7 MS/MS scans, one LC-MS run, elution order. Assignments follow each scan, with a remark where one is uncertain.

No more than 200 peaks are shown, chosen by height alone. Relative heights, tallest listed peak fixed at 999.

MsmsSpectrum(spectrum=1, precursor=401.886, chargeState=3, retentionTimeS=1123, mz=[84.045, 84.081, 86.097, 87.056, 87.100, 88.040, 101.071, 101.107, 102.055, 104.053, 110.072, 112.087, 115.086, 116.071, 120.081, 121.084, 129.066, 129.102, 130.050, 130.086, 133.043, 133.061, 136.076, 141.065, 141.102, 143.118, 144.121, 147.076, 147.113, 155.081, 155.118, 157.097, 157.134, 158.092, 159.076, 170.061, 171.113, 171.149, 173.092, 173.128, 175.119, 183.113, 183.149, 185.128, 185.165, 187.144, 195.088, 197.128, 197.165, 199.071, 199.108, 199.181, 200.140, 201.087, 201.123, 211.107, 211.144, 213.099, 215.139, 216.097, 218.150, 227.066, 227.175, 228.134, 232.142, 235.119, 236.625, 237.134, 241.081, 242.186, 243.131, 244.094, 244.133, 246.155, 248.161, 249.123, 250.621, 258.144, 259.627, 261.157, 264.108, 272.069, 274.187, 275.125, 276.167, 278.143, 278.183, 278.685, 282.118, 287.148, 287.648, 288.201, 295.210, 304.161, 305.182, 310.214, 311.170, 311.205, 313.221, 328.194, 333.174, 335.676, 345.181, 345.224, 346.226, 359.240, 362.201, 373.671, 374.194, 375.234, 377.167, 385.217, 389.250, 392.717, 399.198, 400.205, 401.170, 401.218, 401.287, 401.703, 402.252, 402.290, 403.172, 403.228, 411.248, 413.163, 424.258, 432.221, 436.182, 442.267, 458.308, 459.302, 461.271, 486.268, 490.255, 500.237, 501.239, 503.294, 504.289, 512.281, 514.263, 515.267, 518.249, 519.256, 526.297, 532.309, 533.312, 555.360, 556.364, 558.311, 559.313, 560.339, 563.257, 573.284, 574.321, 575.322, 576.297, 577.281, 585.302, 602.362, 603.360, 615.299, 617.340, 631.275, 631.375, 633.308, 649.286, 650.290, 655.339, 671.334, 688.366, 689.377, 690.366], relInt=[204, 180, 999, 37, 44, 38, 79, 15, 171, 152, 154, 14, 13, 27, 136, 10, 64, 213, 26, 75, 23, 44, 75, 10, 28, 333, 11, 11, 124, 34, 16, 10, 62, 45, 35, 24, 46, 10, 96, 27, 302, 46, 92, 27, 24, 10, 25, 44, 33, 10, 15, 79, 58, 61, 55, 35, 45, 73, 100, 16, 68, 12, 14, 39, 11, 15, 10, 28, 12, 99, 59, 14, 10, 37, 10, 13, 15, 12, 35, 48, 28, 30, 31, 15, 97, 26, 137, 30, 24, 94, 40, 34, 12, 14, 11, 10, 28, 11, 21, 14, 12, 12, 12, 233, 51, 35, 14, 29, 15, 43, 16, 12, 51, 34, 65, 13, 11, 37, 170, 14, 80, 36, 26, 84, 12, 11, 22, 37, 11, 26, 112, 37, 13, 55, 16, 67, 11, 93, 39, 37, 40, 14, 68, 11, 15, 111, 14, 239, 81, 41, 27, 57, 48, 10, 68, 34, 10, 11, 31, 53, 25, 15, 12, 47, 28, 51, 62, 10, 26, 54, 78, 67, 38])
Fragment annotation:
m/z 175.119: y1
m/z 246.155: y2
m/z 345.224: y3
m/z 458.308: y4
m/z 555.360: y5
m/z 278.183: y5++
m/z 237.134: b2
m/z 374.194: b3
m/z 518.249: b5
m/z 259.627: b5++
m/z 649.286: b6
m/z 373.671: b7++
m/z 158.092: y1-NH3
m/z 328.194: y3-NH3
m/z 500.237: b5-H2O
m/z 250.621: b5-H2O++
m/z 631.275: b6-H2O
m/z 490.255: a5
m/z 264.108: internal-HGS-H2O
m/z 282.118: internal-HGS
m/z 310.214: internal-PIV
m/z 86.097: immonium L/I
m/z 104.053: immonium M
m/z 110.072: immonium H
m/z 112.087: immonium R-NH3
m/z 87.100: immonium L/I M+1
m/z 278.685: y5++ M+1
m/z 346.226: y3 M+1
m/z 501.239: b5-H2O M+1
m/z 519.256: b5 M+1
m/z 556.364: y5 M+1
m/z 650.290: b6 M+1
Leading candidate: VHHGSMPIVAR (99%)
Order not fixed by the main ion series: V1-H2, G4-S5

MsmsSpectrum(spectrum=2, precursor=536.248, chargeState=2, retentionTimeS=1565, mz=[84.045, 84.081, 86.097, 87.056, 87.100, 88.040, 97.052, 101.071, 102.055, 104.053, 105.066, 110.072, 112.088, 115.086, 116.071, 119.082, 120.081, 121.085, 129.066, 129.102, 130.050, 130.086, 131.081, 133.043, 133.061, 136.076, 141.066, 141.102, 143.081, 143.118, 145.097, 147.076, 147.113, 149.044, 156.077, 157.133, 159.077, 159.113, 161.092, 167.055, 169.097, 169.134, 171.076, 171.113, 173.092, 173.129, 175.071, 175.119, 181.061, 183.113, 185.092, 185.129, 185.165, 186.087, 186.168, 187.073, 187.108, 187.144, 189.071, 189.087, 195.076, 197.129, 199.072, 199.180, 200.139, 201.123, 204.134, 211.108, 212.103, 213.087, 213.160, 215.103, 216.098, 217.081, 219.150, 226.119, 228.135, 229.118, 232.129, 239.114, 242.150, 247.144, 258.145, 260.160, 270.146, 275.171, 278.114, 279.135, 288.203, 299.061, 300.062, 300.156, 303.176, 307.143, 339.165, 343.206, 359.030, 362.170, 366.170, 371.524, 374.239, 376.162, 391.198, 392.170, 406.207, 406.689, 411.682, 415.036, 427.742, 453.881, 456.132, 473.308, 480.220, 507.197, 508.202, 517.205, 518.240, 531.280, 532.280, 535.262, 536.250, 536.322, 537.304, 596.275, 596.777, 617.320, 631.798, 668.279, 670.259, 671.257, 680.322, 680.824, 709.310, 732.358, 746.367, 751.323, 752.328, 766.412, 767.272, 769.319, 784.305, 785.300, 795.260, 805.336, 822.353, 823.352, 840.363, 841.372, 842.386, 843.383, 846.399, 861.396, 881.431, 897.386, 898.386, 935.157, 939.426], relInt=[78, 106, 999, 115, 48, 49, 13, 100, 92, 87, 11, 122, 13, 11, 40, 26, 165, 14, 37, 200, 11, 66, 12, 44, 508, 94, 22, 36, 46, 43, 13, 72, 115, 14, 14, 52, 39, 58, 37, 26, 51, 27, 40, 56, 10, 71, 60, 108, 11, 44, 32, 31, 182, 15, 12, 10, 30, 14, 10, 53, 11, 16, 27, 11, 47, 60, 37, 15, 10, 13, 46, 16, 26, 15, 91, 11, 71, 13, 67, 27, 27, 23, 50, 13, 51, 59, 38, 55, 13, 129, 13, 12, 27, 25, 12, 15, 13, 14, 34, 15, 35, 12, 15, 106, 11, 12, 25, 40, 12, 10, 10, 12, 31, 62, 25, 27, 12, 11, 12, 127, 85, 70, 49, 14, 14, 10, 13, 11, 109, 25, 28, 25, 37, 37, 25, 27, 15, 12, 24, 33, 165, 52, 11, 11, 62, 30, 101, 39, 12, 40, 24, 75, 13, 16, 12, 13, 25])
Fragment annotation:
m/z 133.061: y1
m/z 232.129: y2
m/z 843.383: y8
m/z 229.118: b2
m/z 480.220: b4
m/z 668.279: b6
m/z 769.319: b7
m/z 840.363: b8
m/z 939.426: b9
m/z 215.103: y2-NH3
m/z 211.108: b2-H2O
m/z 751.323: b7-H2O
m/z 376.162: b7-H2O++
m/z 822.353: b8-H2O
m/z 411.682: b8-H2O++
m/z 201.123: a2
m/z 536.250: precursor++
m/z 86.097: immonium L/I
m/z 87.056: immonium N
m/z 88.040: immonium D
m/z 104.053: immonium M
m/z 110.072: immonium H
m/z 87.100: immonium L/I M+1
m/z 752.328: b7-H2O M+1
m/z 823.352: b8-H2O M+1
m/z 841.372: b8 M+1
Leading candidate: LDHNMGTAVN (98%)
Order not fixed by the main ion series: L1-D2, H3-N4, M5-G6

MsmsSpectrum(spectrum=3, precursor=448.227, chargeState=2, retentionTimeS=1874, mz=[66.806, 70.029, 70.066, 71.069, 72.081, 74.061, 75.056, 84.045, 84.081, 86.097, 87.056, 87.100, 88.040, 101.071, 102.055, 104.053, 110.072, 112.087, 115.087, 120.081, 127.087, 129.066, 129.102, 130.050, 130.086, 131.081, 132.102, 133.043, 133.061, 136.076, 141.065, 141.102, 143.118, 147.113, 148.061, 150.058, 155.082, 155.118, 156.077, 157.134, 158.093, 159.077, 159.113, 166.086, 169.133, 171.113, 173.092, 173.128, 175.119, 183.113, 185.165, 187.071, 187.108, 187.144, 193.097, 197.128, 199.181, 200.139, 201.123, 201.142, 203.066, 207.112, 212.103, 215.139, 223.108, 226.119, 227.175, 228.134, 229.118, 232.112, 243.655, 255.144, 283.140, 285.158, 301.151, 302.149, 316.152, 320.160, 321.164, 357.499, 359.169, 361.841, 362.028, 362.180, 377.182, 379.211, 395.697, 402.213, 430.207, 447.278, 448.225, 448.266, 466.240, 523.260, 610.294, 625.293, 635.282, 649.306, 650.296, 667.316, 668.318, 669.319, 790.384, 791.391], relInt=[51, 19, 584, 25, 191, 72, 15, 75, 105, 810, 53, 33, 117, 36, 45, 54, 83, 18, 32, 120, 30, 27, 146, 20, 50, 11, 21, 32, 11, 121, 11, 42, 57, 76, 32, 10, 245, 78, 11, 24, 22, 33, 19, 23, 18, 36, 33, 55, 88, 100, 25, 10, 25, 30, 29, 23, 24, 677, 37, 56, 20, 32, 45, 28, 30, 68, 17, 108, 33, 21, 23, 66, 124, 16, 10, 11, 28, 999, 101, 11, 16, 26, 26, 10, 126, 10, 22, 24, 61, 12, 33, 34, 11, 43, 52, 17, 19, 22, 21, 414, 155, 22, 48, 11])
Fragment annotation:
m/z 175.119: y1
m/z 379.211: y3
m/z 466.240: y4
m/z 523.260: y5
m/z 610.294: y6
m/z 667.316: y7
m/z 228.134: b2
m/z 285.158: b3
m/z 158.093: y1-NH3
m/z 362.180: y3-NH3
m/z 649.306: y7-H2O
m/z 87.056: a1
m/z 200.139: a2
m/z 86.097: immonium L/I
m/z 112.087: immonium R-NH3
m/z 120.081: immonium F
m/z 87.100: immonium L/I M+1
m/z 201.142: a2 M+1
m/z 668.318: y7 M+1
m/z 669.319: y7 M+2
Leading candidate: NIGSGSFGR as its M+1 isotope (85%)
Order not fixed by the main ion series: N1-I2, F7-G8

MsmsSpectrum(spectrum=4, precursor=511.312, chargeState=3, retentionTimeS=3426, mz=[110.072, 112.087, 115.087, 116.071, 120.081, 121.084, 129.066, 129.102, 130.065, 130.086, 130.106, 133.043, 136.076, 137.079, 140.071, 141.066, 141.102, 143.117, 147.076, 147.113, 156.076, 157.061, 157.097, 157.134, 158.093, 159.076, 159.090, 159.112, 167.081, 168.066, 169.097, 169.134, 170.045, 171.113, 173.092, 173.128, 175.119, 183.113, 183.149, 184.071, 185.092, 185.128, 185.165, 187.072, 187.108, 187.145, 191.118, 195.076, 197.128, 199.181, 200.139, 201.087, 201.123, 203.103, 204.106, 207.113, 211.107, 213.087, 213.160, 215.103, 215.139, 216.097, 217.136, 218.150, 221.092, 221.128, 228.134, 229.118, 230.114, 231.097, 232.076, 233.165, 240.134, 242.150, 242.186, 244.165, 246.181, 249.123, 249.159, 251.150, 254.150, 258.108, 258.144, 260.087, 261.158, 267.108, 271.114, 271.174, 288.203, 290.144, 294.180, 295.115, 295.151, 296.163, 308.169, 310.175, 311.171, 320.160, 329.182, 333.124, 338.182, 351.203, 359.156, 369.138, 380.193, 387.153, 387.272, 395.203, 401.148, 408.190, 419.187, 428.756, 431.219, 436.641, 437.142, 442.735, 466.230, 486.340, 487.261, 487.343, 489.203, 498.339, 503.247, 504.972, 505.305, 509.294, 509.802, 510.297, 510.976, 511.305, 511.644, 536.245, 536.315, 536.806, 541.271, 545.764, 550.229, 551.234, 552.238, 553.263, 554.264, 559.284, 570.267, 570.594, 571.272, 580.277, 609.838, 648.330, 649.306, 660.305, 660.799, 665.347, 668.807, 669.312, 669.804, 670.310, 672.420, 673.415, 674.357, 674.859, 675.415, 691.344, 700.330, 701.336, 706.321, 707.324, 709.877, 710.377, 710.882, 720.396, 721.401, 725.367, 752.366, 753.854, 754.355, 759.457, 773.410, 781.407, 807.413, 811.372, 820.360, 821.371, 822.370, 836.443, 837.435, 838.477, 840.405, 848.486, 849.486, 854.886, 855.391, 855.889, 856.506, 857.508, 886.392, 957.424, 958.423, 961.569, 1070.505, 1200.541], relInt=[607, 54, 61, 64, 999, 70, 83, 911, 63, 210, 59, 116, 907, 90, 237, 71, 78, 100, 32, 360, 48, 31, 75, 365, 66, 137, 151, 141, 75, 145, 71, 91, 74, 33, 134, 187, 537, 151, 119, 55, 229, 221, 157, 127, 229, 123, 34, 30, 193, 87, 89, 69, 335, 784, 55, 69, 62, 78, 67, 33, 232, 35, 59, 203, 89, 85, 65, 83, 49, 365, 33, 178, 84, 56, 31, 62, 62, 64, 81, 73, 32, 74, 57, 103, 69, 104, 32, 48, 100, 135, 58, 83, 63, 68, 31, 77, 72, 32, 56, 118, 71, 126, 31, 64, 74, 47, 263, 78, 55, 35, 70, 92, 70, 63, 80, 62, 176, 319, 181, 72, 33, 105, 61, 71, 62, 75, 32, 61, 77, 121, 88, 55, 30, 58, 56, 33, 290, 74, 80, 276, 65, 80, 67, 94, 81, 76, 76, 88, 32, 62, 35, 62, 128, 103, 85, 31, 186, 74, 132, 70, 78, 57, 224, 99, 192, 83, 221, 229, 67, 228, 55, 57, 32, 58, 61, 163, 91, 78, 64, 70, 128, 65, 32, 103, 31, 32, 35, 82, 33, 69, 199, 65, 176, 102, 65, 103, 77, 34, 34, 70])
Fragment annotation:
m/z 175.119: y1
m/z 288.203: y2
m/z 387.272: y3
m/z 486.340: y4
m/z 672.420: y5
m/z 759.457: y6
m/z 856.506: y7
m/z 428.756: y7++
m/z 221.092: b2
m/z 320.160: b3
m/z 675.415: b6
m/z 158.093: y1-NH3
m/z 271.174: y2-NH3
m/z 504.972: precursor-H2O+++
m/z 510.976: precursor+++
m/z 112.087: immonium R-NH3
m/z 136.076: immonium Y
m/z 159.090: immonium W
m/z 137.079: immonium Y M+1
m/z 487.343: y4 M+1
m/z 505.305: precursor-H2O+++ M+1
m/z 857.508: y7 M+1
Leading candidate: YGVKKVPSWVVLR as its M+1 isotope (95%)
Order not fixed by the main ion series: Y1-G2, K4-V6

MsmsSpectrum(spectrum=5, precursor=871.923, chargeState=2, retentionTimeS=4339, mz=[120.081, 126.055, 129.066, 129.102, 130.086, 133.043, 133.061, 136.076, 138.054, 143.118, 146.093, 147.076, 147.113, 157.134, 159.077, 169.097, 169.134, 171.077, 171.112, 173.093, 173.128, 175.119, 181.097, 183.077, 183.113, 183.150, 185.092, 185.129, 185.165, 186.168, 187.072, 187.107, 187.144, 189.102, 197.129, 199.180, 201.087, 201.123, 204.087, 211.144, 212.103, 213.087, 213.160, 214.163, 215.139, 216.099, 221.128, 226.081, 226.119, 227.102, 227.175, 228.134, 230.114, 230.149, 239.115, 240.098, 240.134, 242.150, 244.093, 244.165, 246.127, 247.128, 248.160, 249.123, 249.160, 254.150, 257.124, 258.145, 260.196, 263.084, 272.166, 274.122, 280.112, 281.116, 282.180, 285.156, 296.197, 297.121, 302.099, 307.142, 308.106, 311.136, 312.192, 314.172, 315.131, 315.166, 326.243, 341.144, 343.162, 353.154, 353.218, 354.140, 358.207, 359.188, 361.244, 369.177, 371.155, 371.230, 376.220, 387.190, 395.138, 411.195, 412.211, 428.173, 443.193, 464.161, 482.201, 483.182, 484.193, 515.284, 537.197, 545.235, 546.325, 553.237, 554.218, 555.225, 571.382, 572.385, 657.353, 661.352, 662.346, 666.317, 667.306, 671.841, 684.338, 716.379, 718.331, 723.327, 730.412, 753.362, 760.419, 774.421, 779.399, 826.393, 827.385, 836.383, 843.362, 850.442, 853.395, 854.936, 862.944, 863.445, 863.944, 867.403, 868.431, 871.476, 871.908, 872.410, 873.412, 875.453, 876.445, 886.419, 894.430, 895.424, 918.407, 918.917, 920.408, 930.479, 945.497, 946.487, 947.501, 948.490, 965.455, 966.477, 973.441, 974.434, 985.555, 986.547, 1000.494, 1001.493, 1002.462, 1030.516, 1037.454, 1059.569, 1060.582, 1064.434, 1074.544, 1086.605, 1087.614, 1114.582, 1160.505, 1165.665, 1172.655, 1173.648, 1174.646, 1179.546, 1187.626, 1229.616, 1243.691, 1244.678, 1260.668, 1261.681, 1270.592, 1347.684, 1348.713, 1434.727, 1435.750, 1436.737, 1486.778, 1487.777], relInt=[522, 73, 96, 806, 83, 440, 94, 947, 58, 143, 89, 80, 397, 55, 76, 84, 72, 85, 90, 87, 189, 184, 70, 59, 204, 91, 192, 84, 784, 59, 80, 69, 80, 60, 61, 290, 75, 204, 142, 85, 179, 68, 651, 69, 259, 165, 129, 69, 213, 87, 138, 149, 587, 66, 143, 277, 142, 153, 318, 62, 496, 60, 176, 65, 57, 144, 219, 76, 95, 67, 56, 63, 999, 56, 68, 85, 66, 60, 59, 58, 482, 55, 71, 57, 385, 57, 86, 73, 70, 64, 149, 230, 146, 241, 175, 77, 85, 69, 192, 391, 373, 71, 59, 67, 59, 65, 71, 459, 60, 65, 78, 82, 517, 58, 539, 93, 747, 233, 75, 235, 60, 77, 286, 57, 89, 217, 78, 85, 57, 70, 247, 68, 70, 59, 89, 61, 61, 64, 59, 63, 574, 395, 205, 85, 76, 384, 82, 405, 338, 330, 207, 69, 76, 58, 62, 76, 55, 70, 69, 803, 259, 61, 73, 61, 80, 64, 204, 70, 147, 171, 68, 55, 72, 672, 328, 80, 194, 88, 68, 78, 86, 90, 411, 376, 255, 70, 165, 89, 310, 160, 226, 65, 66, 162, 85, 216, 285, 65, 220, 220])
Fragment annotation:
m/z 147.113: y1
m/z 260.196: y2
m/z 361.244: y3
m/z 571.382: y5
m/z 985.555: y9
m/z 1086.605: y10
m/z 1260.668: y12
m/z 1434.727: y14
m/z 308.106: b2
m/z 395.138: b3
m/z 129.102: y1-H2O
m/z 130.086: y1-NH3
m/z 464.161: b4-H2O
m/z 133.043: a1
m/z 280.112: a2
m/z 312.192: internal-PLT
m/z 387.190: internal-TGDL
m/z 120.081: immonium F
m/z 281.116: a2 M+1
m/z 572.385: y5 M+1
m/z 1087.614: y10 M+1
m/z 1261.681: y12 M+1
Leading candidate: C[+57.0215]FSSSSTGDLEPLTLK as its M+1 isotope (99%)
Order not fixed by the main ion series: C1-F2, G8-E11, P12-L13

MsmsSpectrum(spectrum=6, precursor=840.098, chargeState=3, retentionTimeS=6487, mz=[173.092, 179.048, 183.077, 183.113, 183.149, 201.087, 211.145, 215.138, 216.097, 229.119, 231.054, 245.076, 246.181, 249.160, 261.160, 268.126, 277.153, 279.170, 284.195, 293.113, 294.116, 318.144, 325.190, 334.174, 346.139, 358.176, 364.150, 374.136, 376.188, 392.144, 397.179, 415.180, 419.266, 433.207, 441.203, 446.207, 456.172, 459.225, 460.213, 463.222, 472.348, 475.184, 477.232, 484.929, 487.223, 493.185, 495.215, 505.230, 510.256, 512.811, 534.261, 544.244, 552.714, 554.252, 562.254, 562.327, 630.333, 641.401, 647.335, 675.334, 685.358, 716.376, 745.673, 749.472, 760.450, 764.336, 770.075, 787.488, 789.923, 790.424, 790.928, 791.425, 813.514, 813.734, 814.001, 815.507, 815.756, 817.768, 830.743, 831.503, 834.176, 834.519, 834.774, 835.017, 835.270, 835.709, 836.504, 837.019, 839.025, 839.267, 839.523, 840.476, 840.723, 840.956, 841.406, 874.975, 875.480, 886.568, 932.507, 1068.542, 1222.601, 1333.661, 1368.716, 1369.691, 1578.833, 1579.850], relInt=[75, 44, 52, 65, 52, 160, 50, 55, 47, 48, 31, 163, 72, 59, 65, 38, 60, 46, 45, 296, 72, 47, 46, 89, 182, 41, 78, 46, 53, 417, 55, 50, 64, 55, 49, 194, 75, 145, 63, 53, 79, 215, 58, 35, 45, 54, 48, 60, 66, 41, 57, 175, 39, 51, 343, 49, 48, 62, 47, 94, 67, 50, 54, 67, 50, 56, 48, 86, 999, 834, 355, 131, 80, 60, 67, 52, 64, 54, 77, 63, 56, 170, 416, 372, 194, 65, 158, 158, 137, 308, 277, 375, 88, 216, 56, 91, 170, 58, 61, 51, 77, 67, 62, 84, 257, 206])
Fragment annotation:
m/z 246.181: y2
m/z 472.348: y4
m/z 787.488: y7
m/z 886.568: y8
m/z 1368.716: y12
m/z 1578.833: y14
m/z 789.923: y14++
m/z 874.975: y16++
m/z 201.087: b2
m/z 364.150: b3
m/z 493.185: b4
m/z 183.077: b2-H2O
m/z 346.139: b3-H2O
m/z 475.184: b4-H2O
m/z 173.092: a2
m/z 284.195: internal-LGI
m/z 334.174: internal-YLG
m/z 463.222: internal-EYLG
m/z 790.424: y14++ M+1
m/z 790.928: y14++ M+2
m/z 791.425: y14++ M+3
m/z 875.480: y16++ M+1
Leading candidate: EAYEYLGIPIDDDHVSLDLLVK as its M+1 isotope (90%)
Order not fixed by the main ion series: E1-A2, Y5-L6, G7-I8, P9-I10, D11-H14, S16-D18, V21-K22

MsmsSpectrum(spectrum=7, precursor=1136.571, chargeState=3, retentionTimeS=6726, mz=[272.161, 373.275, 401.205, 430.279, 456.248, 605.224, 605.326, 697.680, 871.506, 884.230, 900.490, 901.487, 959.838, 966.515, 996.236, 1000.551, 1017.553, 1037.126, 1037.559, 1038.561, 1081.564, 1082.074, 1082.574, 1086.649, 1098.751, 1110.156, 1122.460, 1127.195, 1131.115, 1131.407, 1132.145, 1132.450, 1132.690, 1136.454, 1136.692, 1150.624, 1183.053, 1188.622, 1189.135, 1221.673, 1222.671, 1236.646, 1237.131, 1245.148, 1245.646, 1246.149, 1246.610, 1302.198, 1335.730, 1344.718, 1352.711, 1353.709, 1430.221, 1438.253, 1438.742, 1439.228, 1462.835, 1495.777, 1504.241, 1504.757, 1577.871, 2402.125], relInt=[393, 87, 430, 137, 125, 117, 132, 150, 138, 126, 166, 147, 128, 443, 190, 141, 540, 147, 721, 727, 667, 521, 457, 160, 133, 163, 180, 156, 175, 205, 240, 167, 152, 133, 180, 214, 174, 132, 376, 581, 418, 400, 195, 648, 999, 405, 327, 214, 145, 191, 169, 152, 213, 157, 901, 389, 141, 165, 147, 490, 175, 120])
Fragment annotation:
m/z 430.279: y4
m/z 900.490: y8
m/z 1037.559: y9
m/z 1150.624: y10
m/z 1221.673: y11
m/z 1462.835: y13
m/z 966.515: y17++
m/z 1081.564: y19++
m/z 1131.115: y20++
m/z 1302.198: y23++
m/z 1352.711: y24++
m/z 1438.742: y26++
m/z 1504.241: y27++
m/z 272.161: b3
m/z 401.205: b4
m/z 1236.646: y22-H2O++
m/z 1237.131: y22-NH3++
m/z 1430.221: y26-NH3++
m/z 901.487: y8 M+1
m/z 1038.561: y9 M+1
m/z 1082.074: y19++ M+1
m/z 1082.574: y19++ M+2
m/z 1222.671: y11 M+1
Leading candidate: SLAEMGDTLDNVETNLQNQIAIHND[+57.0215]AIAALR (35%)

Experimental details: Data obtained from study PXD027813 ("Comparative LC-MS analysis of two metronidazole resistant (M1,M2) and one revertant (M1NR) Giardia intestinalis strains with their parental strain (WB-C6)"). Sampled organism(s): Giardia lamblia ATCC 50803. Experimental condition: material: trophozoite cells; medium: TYI-S-33; strain: WB-C6; genotype: parental, metronidazole sensitive. Enzyme: trypsin. MS/MS on Q Exactive Plus, fragmentation by HCD.